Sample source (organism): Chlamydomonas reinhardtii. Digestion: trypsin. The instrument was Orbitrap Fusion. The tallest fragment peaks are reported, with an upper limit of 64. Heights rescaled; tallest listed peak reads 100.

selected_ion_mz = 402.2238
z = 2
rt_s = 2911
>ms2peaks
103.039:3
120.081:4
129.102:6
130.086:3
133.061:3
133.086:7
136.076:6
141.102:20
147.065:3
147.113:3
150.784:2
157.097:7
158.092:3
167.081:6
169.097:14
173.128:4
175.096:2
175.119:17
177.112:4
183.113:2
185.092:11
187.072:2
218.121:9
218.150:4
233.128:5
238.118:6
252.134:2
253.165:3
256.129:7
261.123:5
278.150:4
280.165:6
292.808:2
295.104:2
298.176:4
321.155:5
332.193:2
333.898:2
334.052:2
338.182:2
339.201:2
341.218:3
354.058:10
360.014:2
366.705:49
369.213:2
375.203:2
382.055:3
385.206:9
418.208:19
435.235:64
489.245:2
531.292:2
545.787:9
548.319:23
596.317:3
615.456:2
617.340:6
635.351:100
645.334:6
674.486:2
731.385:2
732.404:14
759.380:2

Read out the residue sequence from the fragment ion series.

Precursor at m/z 402.2238 and 2+, hence neutral mass 802.433 Da.

y series, C-terminal end first, starting from the mass of water plus a proton (19.018):
y1 175.119: +156.101 = R
y2 338.182: +163.063 = Y
y3 435.235: +97.053 = P
y4 548.319: +113.084 = L/I
y5 635.351: +87.032 = S
y6 732.404: +97.053 = P
Final y -> MH+: 71.04 = A

b ladder, read from the N-terminal end, beginning with a proton (1.007):
b2 169.097: +168.090 = tentatively A + P, order unknown
b3 256.129: +87.032 = S
b4 369.213: +113.084 = L/I
From the final b ion to the full peptide (MH+, water subtracted): 416.22 = an open gap

Match = APSLPYR, mass (calc.) = 802.434 Da. These steps cannot tell L from I.

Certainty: 0.99
Ion assignments:
ion	m/z
y1+	175.119
y2+	338.182
y3+	435.235
y4+	548.319
y5+	635.351
y6+	732.404
y6++	366.705
b2+	169.097
b3+	256.129
b4+	369.213
y1-NH3+	158.092
y2-NH3+	321.155
y3-NH3+	418.208
y4-NH3+	531.292
y5-H2O+	617.340
b3-H2O+	238.118
a2+	141.102
a4+	341.218
int PS-CO	157.097
int PS-H2O	167.081
int PS	185.092
int PY-CO	233.128
int PY	261.123
int PSL-H2O	280.165
int PSL	298.176
Y immonium	136.076